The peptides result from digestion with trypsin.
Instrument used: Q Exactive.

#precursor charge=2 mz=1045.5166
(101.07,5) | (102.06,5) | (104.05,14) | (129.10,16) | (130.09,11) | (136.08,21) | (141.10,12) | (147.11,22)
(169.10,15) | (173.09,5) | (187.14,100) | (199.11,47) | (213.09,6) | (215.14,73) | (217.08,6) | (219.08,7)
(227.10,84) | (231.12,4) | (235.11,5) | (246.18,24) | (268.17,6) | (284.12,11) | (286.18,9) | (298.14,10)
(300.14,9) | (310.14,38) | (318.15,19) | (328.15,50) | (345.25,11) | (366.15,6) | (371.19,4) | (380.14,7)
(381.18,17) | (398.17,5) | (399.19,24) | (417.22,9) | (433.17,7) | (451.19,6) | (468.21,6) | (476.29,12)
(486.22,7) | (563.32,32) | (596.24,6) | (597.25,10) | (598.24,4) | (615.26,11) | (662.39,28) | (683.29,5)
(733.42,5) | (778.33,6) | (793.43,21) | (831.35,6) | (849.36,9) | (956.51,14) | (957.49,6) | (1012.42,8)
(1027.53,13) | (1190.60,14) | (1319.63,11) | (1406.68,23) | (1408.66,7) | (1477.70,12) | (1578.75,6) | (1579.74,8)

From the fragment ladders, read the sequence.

The 2+ precursor ion, m/z 1045.5166, has neutral mass 2089.019 Da.

y series, read from the C-terminus, beginning at water plus a proton (19.018):
y1 147.11: +128.09 = K
y2 246.18: +99.07 = V
y3 345.25: +99.07 = V
y4 476.29: +131.04 = M
y5 563.32: +87.03 = S
y6 662.39: +99.07 = V
y7 793.43: +131.04 = M
y8 956.51: +163.08 = Y
y9 1027.53: +71.02 = A
y10 1190.60: +163.07 = Y
y11 1319.63: +129.03 = E
y12 1406.68: +87.05 = S
y13 1477.70: +71.02 = A
y14 1578.75: +101.05 = T
Remainder from the last y ion to MH+: 511.28 = residues not identified by this step

With a proton (1.007) as the starting point, the b ladder from the N-terminus reads:
b2 215.14: +214.13 = a gap that fits L/I + T (order open)
b3 286.18: +71.04 = A

Joining the ladders at b 286.18 and y 1578.75: 226.10 = a gap that fits E + P (order open)

That gives [214.13]A[226.10]TASEYAYMVSMVVK; these steps do not settle the rest.

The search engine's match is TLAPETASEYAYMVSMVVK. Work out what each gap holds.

214.13: TL, 214.132 by calculation
226.10: PE, 226.095 by calculation
The peptide's calculated mass is 2089.011 Da.

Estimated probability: 0.99
Peak annotations: 102.06 = imm E, 104.05 = imm M, 129.10 = y1-H2O, 130.09 = y1-NH3, 136.08 = imm Y, 141.10 = int AP-CO, 147.11 = y1, 169.10 = int AP, 173.09 = int TA, 187.14 = a2, 199.11 = int PE-CO, 215.14 = b2, 217.08 = int SE, 219.08 = int SM, 227.10 = int PE, 231.12 = int MV, 235.11 = int YA, 246.18 = y2, 268.17 = b3-H2O, 286.18 = b3, 298.14 = int APE, 310.14 = int PET-H2O, 318.15 = int MVS, 328.15 = int PET, 345.25 = y3, 366.15 = int AYM, 380.14 = int SEY, 398.17 = int YAY, 399.19 = int APET, 417.22 = int VSMV, 451.19 = int ASEY, 476.29 = y4, 486.22 = int PETAS, 563.32 = y5, 615.26 = int PETASE, 662.39 = y6, 793.43 = y7, 956.51 = y8, 1027.53 = y9, 1190.60 = y10, 1319.63 = y11, 1406.68 = y12, 1477.70 = y13, 1578.75 = y14, 1579.74 = y14 isotope